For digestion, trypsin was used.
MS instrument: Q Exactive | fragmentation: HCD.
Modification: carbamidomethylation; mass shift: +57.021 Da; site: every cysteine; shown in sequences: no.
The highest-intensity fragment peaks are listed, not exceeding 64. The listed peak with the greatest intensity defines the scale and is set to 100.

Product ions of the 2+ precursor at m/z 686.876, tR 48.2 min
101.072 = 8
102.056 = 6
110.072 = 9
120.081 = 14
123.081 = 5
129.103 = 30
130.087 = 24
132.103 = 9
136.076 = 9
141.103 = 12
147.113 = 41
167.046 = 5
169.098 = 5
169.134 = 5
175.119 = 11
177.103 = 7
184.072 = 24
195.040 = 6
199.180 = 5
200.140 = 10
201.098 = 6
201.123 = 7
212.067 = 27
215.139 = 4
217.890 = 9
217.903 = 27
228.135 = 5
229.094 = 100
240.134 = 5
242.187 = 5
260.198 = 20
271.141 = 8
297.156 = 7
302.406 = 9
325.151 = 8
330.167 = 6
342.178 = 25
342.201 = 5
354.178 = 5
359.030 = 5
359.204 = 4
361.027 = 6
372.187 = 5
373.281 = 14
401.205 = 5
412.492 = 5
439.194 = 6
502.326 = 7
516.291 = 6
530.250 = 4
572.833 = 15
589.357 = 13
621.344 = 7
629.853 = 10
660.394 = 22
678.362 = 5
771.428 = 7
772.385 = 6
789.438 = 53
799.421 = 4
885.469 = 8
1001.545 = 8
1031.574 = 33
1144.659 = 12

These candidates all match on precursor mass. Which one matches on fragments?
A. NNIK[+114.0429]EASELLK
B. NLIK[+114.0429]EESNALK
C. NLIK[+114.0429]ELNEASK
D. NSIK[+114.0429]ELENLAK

A = NNIK[+114.0429]EASELLK.

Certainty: secure
Peaks accounted for: imm. E = 102.06; y1-H2O = 129.10; y1-NH3 = 130.09; y1 = 147.11; internal NI-CO = 200.14; a2 = 201.10; b2-NH3 = 212.07; internal NI = 228.14; b2 = 229.09; y2-H2O = 242.19; y2 = 260.20; b3-NH3 = 325.15; internal SEL = 330.17; b3 = 342.18; internal K[+114.0429]E-H2O = 354.18; internal K[+114.0429]E = 372.19; y3 = 373.28; internal ASEL = 401.21; y4 = 502.33; y8^2 = 516.29; y9^2 = 572.83; y5 = 589.36; y10-NH3^2 = 621.34; y10^2 = 629.85; y6 = 660.39; p-NH3^2 = 678.36; y7-H2O = 771.43; y7 = 789.44; y8 = 1031.57; y9 = 1144.66